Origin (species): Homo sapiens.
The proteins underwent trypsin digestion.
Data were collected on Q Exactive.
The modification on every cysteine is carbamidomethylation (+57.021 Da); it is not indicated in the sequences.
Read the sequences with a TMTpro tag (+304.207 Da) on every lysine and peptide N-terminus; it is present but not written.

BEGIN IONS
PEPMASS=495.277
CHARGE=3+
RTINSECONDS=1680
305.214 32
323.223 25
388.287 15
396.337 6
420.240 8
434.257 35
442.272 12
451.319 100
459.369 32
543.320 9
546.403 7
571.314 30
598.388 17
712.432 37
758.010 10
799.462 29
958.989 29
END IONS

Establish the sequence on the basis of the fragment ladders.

For the precursor at m/z 495.277 in charge state 3+, the neutral mass is 1482.809 Da.

y ladder, starting at 19.018 for water plus a proton, read from the C-terminus:
y1 451.319: +432.301 = K(+304.21)
y2 598.388: +147.069 = F
y3 712.432: +114.044 = N
y4 799.462: +87.030 = S
From the last y ion up to MH+: 684.35 = an open gap

Reading from the N-terminal end, the b series starts at a proton (1.007):
b1 434.257: +433.250 = E with the terminal +304.21
b2 571.314: +137.057 = H

Given the precursor mass, the b ion at 571.314 and the y ion at 799.462 break bonds that are 114.05 apart: N

The peptide that matches is EHNSNFK, with a calculated mass of 1482.808 Da.

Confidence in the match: 0.99
What each peak is: 451.319 = y1; 598.388 = y2; 712.432 = y3; 799.462 = y4; 434.257 = b1; 571.314 = b2; 543.320 = a2; 305.214 = intact tag